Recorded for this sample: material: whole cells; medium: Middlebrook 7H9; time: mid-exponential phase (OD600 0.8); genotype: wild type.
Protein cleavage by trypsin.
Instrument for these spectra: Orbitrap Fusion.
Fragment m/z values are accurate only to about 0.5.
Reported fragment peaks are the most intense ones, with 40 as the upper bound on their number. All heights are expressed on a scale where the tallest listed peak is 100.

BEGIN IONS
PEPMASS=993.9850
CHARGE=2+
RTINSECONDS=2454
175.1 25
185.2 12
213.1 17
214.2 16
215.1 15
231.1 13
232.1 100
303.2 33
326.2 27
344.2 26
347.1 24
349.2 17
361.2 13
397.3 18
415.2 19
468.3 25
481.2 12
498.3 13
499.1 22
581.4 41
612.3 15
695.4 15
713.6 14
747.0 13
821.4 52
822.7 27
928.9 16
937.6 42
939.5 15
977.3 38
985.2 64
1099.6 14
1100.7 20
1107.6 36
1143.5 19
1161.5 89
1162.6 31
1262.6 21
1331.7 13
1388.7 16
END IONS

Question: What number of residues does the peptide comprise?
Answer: 20 amino acid residues.

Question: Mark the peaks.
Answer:
175.1,y1 +R
232.1,y2 +G
361.2,y3 +E
498.3,y4 +H
821.4,y7 +HGE
1161.5,y11
1331.7,y13 +GL
1388.7,y14 +G
231.1,b2 +ET
344.2,b3 +I
415.2,b4 +A
713.6,b8
481.2,y4-17
1143.5,y11-18
213.1,b2-18
326.2,b3-18
397.3,b4-18
468.3,b5-18
695.4,b8-18
581.4,b6-18 or y11^2+
985.2,prec-18^2+
1162.6,y11 M+1

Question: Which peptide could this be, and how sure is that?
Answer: ETIAALGGLPGADHGEHEGR (confidence 99%)

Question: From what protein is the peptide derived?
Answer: FHA domain containing protein (MSMEI_1595, I7FGU0), residues 145 to 164.

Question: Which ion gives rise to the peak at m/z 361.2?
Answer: Assignment for m/z 361.2: y3, i.e. the last 3 residues (EGR), charge 1+.